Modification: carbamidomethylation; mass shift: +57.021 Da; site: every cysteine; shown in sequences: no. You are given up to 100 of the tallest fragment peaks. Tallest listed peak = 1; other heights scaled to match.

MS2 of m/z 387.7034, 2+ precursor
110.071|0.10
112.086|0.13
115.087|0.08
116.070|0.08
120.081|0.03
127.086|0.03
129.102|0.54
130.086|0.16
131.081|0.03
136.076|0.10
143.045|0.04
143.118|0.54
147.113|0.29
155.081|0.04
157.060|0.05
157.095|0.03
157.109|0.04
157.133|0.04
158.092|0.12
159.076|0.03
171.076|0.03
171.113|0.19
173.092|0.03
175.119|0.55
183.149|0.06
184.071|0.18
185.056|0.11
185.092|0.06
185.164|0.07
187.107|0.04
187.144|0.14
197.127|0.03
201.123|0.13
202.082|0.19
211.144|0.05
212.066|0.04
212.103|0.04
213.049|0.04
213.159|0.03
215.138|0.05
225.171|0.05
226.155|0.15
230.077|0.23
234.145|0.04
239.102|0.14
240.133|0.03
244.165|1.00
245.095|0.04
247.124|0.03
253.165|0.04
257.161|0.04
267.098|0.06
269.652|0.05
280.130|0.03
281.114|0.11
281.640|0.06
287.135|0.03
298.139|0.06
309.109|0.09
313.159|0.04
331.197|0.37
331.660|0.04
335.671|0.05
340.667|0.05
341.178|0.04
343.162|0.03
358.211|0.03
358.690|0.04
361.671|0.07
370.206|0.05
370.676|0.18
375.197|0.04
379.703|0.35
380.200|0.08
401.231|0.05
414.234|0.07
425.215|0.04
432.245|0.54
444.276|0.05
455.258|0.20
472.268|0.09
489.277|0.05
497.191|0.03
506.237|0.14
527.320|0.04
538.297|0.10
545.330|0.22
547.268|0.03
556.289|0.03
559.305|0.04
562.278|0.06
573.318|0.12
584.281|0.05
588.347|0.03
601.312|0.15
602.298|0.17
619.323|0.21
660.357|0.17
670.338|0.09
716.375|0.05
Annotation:
y(1)-H2O 129.10
y(1)-NH3 130.09
y(1) 147.11
a(2) 202.08
b(2)-H2O 212.07
b(2)-NH3 213.05
y(2)-H2O 226.16
b(2) 230.08
y(2) 244.17
y(3) 331.20
b(3) 343.16
y(4)-H2O 414.23
y(4) 432.25
y(5)-H2O 527.32
y(5) 545.33
y(6) 660.36
First choice: NDLTSPK (0.99)
Mods: none; Molecular formula: C32H55N9O13; Theoretical neutral mass: 773.3919 Da; Stretches of unproven order: none

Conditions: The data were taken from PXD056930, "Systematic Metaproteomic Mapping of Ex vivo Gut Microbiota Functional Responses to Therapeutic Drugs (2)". Recorded for this sample: organism: human gut metagenome; material: feces (ex vivo cultured gut microbiota). Peptides were produced with trypsin as the protease. The measurements used Orbitrap Exploris 480 as the mass spectrometer and HCD for fragmentation.